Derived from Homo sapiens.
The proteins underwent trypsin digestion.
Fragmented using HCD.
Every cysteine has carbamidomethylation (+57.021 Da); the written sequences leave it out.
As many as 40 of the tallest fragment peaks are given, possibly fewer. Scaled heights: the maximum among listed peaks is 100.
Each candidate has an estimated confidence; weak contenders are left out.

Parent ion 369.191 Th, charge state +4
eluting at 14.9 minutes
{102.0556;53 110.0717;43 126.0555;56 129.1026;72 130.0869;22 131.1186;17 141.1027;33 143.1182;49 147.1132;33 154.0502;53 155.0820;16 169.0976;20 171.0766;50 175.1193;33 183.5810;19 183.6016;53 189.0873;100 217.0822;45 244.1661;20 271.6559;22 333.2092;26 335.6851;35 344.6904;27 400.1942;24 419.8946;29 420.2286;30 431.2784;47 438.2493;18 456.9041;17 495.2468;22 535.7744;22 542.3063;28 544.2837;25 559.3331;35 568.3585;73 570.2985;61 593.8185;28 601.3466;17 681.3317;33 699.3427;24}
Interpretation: SEAVRQDEQQRK
Assignment confidence: 0.99
Modifications: none | Chemical formula: C58H100N22O23 | Calculated monoisotopic mass: 1472.7332 Da | Bonds covered: 6 of 11 | Protein: Ribosome-binding protein 1 (RRBP1, Q9P2E9) | Protein positions: 842-853
Fragment annotation:
- 102.0556: imm E
- 129.1026: y(1)-H2O
- 130.0869: y(1)-NH3
- 147.1132: y(1)
- 189.0873: a(2)
- 217.0822: b(2)
- 271.6559: y(4)-NH3++
- 335.6851: y(5)-H2O++
- 344.6904: y(5)++
- 400.1942: int. RQD
- 419.8946: y(10)+++
- 420.2286: y(10)+++ 13C
- 535.7744: y(8)-NH3++
- 542.3063: y(4)-NH3
- 544.2837: y(8)++
- 559.3331: y(4)
- 593.8185: y(9)++